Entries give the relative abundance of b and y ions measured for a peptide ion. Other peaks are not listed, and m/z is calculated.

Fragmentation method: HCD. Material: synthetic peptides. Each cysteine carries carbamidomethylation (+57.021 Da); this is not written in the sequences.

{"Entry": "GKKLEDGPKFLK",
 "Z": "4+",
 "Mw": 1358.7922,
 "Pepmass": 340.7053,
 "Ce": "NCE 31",
 "data": [[147.113,100.0,"y1+"],[186.124,23.0,"b2+"],[204.136,10.0,"y3++"],[214.155,2.0,"b4++"],[260.197,46.0,"y2+"],[278.676,5.0,"b5++"],[314.219,8.0,"b3+"],[316.710,10.0,"y5++"],[336.190,11.0,"b6++"],[345.221,38.0,"y6++"],[364.701,14.0,"b7++"],[367.541,8.0,"b10+++"],[392.233,3.0,"y10+++"],[402.734,7.0,"y7++"],[407.265,40.0,"y3+"],[427.303,12.0,"b4+"],[467.256,3.0,"y8++"],[477.274,10.0,"b9++"],[523.798,8.0,"y9++"],[535.360,10.0,"y4+"],[550.809,5.0,"b10++"],[556.345,14.0,"b5+"],[632.413,3.0,"y5+"],[671.372,5.0,"b6+"],[689.434,7.0,"y6+"],[728.394,21.0,"b7+"],[804.461,5.0,"y7+"],[825.446,2.0,"b8+"]]}

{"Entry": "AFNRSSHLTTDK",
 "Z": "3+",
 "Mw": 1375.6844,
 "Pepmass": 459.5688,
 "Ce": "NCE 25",
 "data": [[147.113,29.3,"y1+"],[219.113,4.9,"b2+"],[262.140,7.3,"y2+"],[357.693,14.6,"y6++"],[363.187,9.8,"y3+"],[400.694,68.3,"b7++"],[457.236,39.0,"b8++"],[464.235,46.3,"y4+"],[507.759,17.1,"b9++"],[522.775,2.4,"y9++"],[558.283,4.9,"b10++"],[577.319,51.2,"y5+"],[579.797,51.2,"y10++"],[615.797,100.0,"b11++"],[653.331,24.4,"y11++"],[663.321,21.9,"b6+"],[714.378,2.4,"y6+"],[800.380,19.5,"b7+"]]}

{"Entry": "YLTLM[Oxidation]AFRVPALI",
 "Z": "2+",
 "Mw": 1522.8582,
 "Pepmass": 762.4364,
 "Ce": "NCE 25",
 "data": [[132.102,5.0,"y1+"],[245.186,41.0,"y2+"],[277.155,37.0,"b2+"],[378.202,33.0,"b3+"],[413.276,100.0,"y4+"],[506.768,9.0,"b8++"],[512.344,22.0,"y5+"],[517.297,9.0,"y9++"],[556.302,15.0,"b9++"],[624.363,10.0,"y11++"],[640.347,71.0,"b11++"],[668.445,26.0,"y6+"],[696.889,27.0,"b12++"],[815.514,26.0,"y7+"],[886.551,33.0,"y8+"],[1012.528,18.0,"b8+"],[1033.586,40.0,"y9+"],[1111.597,53.0,"b9+"],[1146.670,9.0,"y10+"],[1247.718,20.0,"y11+"],[1279.687,15.0,"b11+"]]}

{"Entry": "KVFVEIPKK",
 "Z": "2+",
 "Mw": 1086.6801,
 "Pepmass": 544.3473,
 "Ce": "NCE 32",
 "data": [[147.113,24.1,"y1+"],[228.171,19.0,"b2+"],[275.208,6.9,"y2+"],[357.231,5.2,"y6++"],[372.261,100.0,"y3+"],[375.239,6.9,"b3+"],[430.766,3.4,"y7++"],[474.307,3.4,"b4+"],[480.300,5.2,"y8++"],[485.345,17.2,"y4+"],[603.350,8.6,"b5+"],[614.387,15.5,"y5+"],[713.456,19.0,"y6+"],[716.434,22.4,"b6+"],[813.487,1.7,"b7+"],[860.524,87.9,"y7+"],[941.582,5.2,"b8+"],[959.592,32.7,"y8+"]]}

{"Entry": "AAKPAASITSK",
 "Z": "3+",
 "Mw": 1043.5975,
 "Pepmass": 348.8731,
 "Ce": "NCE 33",
 "data": [[143.081,12.0,"b2+"],[147.113,96.0,"y1+"],[234.145,81.0,"y2+"],[299.171,8.0,"b7++"],[335.193,100.0,"y3+"],[368.229,20.0,"b4+"],[387.721,8.0,"y8++"],[439.266,32.0,"b5+"],[448.277,18.0,"y4+"],[510.303,17.0,"b6+"],[535.309,26.0,"y5+"],[597.336,12.0,"b7+"],[606.346,13.0,"y6+"],[677.383,10.0,"y7+"],[774.436,25.0,"y8+"]]}

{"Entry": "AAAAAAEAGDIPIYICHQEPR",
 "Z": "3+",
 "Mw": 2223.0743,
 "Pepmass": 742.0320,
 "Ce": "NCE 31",
 "data": [[143.081,42.0,"b2+"],[175.119,9.0,"y1+"],[214.119,75.0,"b3+"],[272.172,31.0,"y2+"],[285.156,56.0,"b4+"],[356.193,32.0,"b5+"],[401.214,6.0,"y3+"],[427.230,7.0,"b6+"],[529.273,13.0,"y4+"],[551.759,14.0,"y8++"],[556.273,7.0,"b7+"],[608.301,4.0,"y9++"],[627.310,4.0,"b8+"],[656.827,82.0,"y10++"],[666.332,13.0,"y5+"],[713.369,18.0,"y11++"],[799.393,13.0,"y13++"],[826.362,32.0,"y6+"],[834.912,14.0,"y14++"],[899.433,8.0,"y15++"],[912.442,6.0,"b11+"],[934.952,12.0,"y16++"],[939.447,23.0,"y7+"],[970.470,7.0,"y17++"],[1041.507,10.0,"y19++"],[1102.510,31.0,"y8+"],[1215.594,6.0,"y9+"],[1312.647,100.0,"y10+"]]}

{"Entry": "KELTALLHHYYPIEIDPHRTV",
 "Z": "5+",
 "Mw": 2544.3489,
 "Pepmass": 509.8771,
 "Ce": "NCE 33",
 "data": [[110.071,24.0,"imm H"],[118.086,12.0,"y1+"],[219.134,2.0,"y2+"],[256.651,12.0,"y4++"],[258.145,3.0,"b2+"],[272.160,1.0,"b5++"],[305.177,100.0,"y5++"],[362.690,4.0,"y6++"],[371.229,4.0,"b3+"],[375.235,9.0,"y3+"],[392.884,4.0,"y10+++"],[419.233,4.0,"y7++"],[453.774,1.0,"b8++"],[457.247,3.0,"b11+++"],[472.277,2.0,"b4+"],[483.754,8.0,"y8++"],[512.294,25.0,"y4+"],[522.303,26.0,"b9++"],[540.296,6.0,"y9++"],[543.314,8.0,"b5+"],[570.307,1.0,"b14+++"],[588.822,17.0,"y10++"],[603.835,23.0,"b10++"],[609.347,43.0,"y5+"],[656.398,4.0,"b6+"],[670.354,1.0,"y11++"],[685.367,27.0,"b11++"],[724.374,9.0,"y6+"],[733.893,4.0,"b12++"],[769.482,1.0,"b7+"],[776.415,6.0,"b19+++"],[790.435,4.0,"b13++"],[837.458,6.0,"y7+"],[854.956,2.0,"b14++"],[906.541,7.0,"b8+"],[966.500,6.0,"y8+"],[1079.584,2.0,"y9+"]]}

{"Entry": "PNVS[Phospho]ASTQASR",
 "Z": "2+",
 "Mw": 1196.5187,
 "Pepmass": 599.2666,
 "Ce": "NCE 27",
 "data": [[175.119,7.0,"y1+"],[212.103,100.0,"b2+"],[262.151,12.0,"y2+"],[311.171,46.0,"b3+"],[333.188,19.0,"y3+"],[461.247,10.0,"y4+"],[478.170,5.0,"b4+"],[493.719,4.0,"y9++"],[549.207,4.0,"b5+"],[562.294,20.0,"y5+"],[649.326,52.0,"y6+"],[720.363,41.0,"y7+"],[887.362,44.0,"y8+"],[986.430,23.0,"y9+"],[1100.473,13.0,"y10+"]]}